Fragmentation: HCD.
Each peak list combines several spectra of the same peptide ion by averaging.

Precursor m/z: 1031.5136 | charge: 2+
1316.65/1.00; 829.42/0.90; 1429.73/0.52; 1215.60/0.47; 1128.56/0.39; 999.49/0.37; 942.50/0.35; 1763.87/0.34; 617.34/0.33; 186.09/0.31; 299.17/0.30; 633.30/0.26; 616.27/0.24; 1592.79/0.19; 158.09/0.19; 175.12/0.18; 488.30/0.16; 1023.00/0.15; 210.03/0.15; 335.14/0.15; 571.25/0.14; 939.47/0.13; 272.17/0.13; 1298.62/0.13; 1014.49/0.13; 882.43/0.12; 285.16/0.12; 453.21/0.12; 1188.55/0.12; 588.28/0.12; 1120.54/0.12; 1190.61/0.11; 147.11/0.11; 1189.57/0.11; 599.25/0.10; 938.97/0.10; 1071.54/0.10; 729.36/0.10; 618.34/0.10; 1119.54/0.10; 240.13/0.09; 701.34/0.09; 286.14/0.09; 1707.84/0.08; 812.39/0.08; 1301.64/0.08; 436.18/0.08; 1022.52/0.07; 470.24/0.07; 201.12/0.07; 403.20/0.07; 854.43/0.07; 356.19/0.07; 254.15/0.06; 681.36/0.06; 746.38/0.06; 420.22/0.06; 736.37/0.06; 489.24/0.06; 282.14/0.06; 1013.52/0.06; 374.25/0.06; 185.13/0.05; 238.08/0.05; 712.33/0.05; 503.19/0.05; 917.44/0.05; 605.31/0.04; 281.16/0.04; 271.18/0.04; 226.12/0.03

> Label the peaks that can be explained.
147.11 -> y_1; 374.25 -> y_3; 488.30 -> y_4; 829.42 -> y_7; 942.50 -> y_8; 1071.54 -> y_9; 1128.56 -> y_10; 1215.60 -> y_11; 1316.65 -> y_12; 1429.73 -> y_13; 1592.79 -> y_14; 1763.87 -> y_16; 882.43 -> y_16++; 938.97 -> y_17++; 186.09 -> b_2; 299.17 -> b_3; 356.19 -> b_4; 470.24 -> b_5; 633.30 -> b_6; 746.38 -> b_7; 812.39 -> y_7-NH3; 1298.62 -> y_12-H2O; 281.16 -> b_3-H2O; 282.14 -> b_3-NH3; 453.21 -> b_5-NH3; 616.27 -> b_6-NH3; 729.36 -> b_7-NH3; 917.44 -> b_9-NH3; 158.09 -> a_2; 271.18 -> a_3; 605.31 -> a_6; 1022.52 -> parent-H2O++; 1023.00 -> parent-NH3++; 185.13 -> int AI; 285.16 -> int IGN; 335.14 -> int GNY; 939.47 -> y_17++ iso1

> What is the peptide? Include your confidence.
NAIGNYITSGELPDENARK
How sure: 99%

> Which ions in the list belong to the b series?
b2, b3, b4, b5, b6 and b7.

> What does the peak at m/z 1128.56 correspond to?
That's y_10 at m/z 1128.56, in other words the last 10 residues (GELPDENARK), charge 1+.

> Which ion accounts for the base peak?
The ion observed at m/z 1316.65 is y_12. It represents the last 12 residues (TSGELPDENARK), charge 1+.

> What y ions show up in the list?
y1, y3, y4, y7, y8, y9, y10, y11, y12, y13, y14, y16 and y17.